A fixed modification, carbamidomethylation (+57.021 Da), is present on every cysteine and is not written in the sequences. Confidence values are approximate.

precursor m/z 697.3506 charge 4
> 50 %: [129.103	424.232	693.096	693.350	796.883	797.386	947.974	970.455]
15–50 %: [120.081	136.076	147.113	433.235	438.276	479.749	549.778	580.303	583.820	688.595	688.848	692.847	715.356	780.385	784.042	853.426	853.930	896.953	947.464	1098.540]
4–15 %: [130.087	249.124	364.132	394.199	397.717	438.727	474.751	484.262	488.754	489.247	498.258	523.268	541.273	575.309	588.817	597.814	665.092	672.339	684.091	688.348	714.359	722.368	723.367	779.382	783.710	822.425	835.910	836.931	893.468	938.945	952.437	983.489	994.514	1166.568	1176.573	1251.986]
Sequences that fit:
  EFRKNFATSLYSMIKGDTSGDYKK [90%]
Modified residues: none
Monoisotopic mass: 2785.3745 Da
Mass error: -0.4 ppm
Explained intensity: 75%
Backbone bonds with an ion: 11 of 23
Protein: Annexin A5 (ANXA5, P08758)
Protein positions: 287-310
Neutral mass: 2785.373 Da
Stretches of unproven order: F2-F6, S12-I14, G16-D21, Y22-K23
Peak labels:
| m/z | ion |
|---|---|
| 120.081 | imm F |
| 129.103 | y(1)-H2O |
| 130.087 | y(1)-NH3 |
| 136.076 | imm Y |
| 147.113 | y(1) |
| 249.124 | a(2) |
| 438.276 | y(3) |
| 438.727 | b(7)-NH3^2+ |
| 488.754 | b(8)-H2O^2+ |
| 489.247 | b(8)-NH3^2+ |
| 541.273 | b(9)^2+ |
| 549.778 | y(10)^2+ |
| 588.817 | b(10)-H2O^2+ |
| 597.814 | b(10)^2+ |
| 665.092 | y(23)^4+ |
| 692.847 | parent-H2O^4+ |
| 693.096 | parent-NH3^4+ |
| 693.350 | parent-NH3^4+ iso1 |
| 714.359 | b(12)-NH3^2+ |
| 715.356 | y(13)^2+ |
| 779.382 | b(13)-H2O^2+ |
| 780.385 | y(7)-H2O |
| 783.710 | b(21)^3+ |
| 784.042 | b(21)^3+ iso1 |
| 796.883 | y(14)^2+ |
| 797.386 | y(14)^2+ iso1 |
| 822.425 | b(6) |
| 835.910 | b(14)-H2O^2+ |
| 853.426 | y(15)^2+ |
| 853.930 | y(15)^2+ iso1 |
| 893.468 | b(7) |
| 896.953 | y(16)^2+ |
| 938.945 | y(17)-NH3^2+ |
| 947.464 | y(17)^2+ |
| 952.437 | y(9)-H2O |
| 970.455 | y(9) |
| 994.514 | b(8) |
| 1098.540 | y(10) |
| 1166.568 | b(21)-NH3^2+ |

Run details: Organism of origin: Homo sapiens. Digested with trypsin. Fragmented using HCD.